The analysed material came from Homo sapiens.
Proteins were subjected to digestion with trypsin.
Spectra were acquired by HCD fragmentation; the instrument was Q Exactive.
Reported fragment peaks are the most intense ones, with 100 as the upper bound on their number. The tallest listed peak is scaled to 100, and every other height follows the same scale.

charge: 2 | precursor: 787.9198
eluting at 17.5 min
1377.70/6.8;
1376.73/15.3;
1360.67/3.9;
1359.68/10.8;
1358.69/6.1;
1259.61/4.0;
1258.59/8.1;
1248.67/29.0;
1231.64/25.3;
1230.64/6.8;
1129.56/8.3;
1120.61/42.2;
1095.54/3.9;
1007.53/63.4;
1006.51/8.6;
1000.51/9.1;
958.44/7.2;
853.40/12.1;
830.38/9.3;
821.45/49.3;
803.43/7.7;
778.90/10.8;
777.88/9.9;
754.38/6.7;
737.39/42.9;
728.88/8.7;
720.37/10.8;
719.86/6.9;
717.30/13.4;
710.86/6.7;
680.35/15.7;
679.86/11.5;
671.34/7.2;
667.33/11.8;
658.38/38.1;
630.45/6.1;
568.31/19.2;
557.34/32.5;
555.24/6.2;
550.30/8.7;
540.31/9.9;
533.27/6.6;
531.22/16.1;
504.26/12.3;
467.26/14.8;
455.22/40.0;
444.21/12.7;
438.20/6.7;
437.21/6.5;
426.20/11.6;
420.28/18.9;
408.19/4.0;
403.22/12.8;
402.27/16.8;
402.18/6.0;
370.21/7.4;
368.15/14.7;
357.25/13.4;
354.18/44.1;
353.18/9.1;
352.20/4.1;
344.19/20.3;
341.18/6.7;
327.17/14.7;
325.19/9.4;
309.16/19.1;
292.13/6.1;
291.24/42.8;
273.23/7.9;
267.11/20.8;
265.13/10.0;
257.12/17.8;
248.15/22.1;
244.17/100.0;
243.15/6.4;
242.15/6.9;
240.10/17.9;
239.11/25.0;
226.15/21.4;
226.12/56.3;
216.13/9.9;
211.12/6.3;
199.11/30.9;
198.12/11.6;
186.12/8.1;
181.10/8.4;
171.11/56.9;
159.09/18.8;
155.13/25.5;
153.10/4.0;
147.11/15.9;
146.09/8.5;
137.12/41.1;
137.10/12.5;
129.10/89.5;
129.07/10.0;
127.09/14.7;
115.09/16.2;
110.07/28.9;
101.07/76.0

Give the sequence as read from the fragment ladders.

In neutral form, the 2+ precursor at m/z 787.9198 has a mass of 1573.825 Da.

y series read C-terminus first; origin at water plus a proton (19.018):
y1 155.13: +136.11 = K(+8.01)
y2 291.24: +136.11 = K(+8.01)
y3 420.28: +129.04 = E
y4 557.34: +137.06 = H
y5 658.38: +101.04 = T
y6 821.45: +163.07 = Y
y7 1007.53: +186.08 = W
y8 1120.61: +113.08 = L/I
y9 1248.67: +128.06 = Q
y10 1376.73: +128.06 = Q
Delta (MH+ - last y): 198.10 = a gap that could be P + T

The b ladder begins at 1.007 (a proton) and is read from the N-terminus:
b2 199.11: +198.10 = a gap that could be P + T
b3 327.17: +128.06 = Q
b4 455.22: +128.05 = Q
b5 568.31: +113.09 = L/I

Putting the steps together: {198.10}QQLWYTHEK(+8)K(+8). This is not a full sequence. I and L are not distinguished.

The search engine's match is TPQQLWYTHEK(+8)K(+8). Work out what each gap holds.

Gap 198.10 -> TP (198.100)
Total: 1573.822 Da calculated, 1573.825 Da from the precursor.

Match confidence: almost certain, 99%
Fragment ions:
- 101.07: imm. Q
- 110.07: imm. H
- 137.12: y1-H2O
- 155.13: y1
- 159.09: imm. W
- 171.11: a2
- 181.10: b2-H2O
- 198.12: internal PQ-CO
- 199.11: b2
- 211.12: internal TH-CO
- 226.12: internal PQ
- 239.11: internal TH
- 242.15: internal QL
- 257.12: internal QQ
- 267.11: internal HE
- 273.23: y2-H2O
- 291.24: y2
- 309.16: b3-H2O
- 327.17: b3
- 354.18: internal PQQ
- 368.15: internal THE
- 370.21: internal QQL
- 402.18: internal YTH
- 402.27: y3-H2O
- 403.22: internal HEK(+8)
- 420.28: y3
- 437.21: b4-H2O
- 438.20: b4-NH3
- 455.22: b4
- 467.26: internal PQQL
- 504.26: y7++
- 531.22: internal YTHE
- 540.31: y4-NH3
- 550.30: b5-H2O
- 557.34: y4
- 568.31: b5
- 658.38: y5
- 679.86: y10-H2O++
- 680.35: y10-NH3++
- 710.86: b11++
- 728.88: y11-NH3++
- 737.39: y11++
- 821.45: y6
- 1007.53: y7
- 1120.61: y8
- 1231.64: y9-NH3
- 1248.67: y9
- 1376.73: y10